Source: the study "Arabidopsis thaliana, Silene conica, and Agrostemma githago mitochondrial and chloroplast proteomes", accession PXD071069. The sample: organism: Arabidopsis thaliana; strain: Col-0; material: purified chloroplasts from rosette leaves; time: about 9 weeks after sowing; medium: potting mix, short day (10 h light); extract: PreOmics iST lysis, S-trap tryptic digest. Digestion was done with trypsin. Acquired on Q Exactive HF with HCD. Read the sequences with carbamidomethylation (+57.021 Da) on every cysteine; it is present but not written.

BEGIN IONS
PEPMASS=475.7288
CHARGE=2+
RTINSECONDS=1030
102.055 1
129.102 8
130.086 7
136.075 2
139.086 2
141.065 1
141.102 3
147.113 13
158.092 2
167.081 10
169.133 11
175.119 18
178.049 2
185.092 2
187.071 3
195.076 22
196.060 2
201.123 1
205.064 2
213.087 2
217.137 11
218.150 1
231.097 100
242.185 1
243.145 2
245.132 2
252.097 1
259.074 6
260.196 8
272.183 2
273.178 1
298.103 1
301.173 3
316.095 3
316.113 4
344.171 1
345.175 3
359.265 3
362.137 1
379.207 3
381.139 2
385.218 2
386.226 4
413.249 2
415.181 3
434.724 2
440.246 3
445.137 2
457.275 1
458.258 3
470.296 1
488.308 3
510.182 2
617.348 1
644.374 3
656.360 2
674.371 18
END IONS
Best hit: EM[+15.9949]GEEVLK (prob. 99%)
Mods: oxidation on M2 | Molecular formula: C39H67N9O16S | Bonds covered: 6 of 7 | Neutral mass: 949.443 Da
Marked peaks: y1 = 147.11, y2 = 260.20, y3 = 359.27, y4 = 488.31, y5 = 617.35, y6 = 674.37, y1-H2O = 129.10, y1-NH3 = 130.09, y2-H2O = 242.19, y4-H2O = 470.30, y6-H2O = 656.36, b2-CH4SO = 213.09, b2-H2O = 259.07, b3-H2O = 316.10, b4-H2O = 445.14, a1 = 102.06, internal GEE-H2O = 298.10, internal GEE = 316.11, internal GEEV = 415.18